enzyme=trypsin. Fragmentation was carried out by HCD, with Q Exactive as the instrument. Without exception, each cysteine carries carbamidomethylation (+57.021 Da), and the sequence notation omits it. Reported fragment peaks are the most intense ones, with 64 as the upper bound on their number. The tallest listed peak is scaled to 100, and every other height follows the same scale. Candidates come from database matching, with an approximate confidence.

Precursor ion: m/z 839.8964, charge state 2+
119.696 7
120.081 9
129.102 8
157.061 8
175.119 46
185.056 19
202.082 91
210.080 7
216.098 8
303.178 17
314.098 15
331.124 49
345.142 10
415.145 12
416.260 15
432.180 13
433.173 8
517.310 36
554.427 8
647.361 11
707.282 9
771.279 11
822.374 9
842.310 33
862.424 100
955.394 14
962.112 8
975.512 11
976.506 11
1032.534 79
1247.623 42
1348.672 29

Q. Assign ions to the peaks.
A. 175.119 -> y1+ | 303.178 -> y2+ | 416.260 -> y3+ | 517.310 -> y4+ | 862.424 -> y7+ | 975.512 -> y8+ | 1032.534 -> y9+ | 1247.623 -> y11+ | 1348.672 -> y12+ | 202.082 -> b2+ | 331.124 -> b3+ | 185.056 -> b2-NH3+ | 314.098 -> b3-NH3+ | 415.145 -> b4-NH3+ | 216.098 -> internal SQ | 345.142 -> internal NET

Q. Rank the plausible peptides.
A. SNETSQGLSEETLQR (secure, 99%)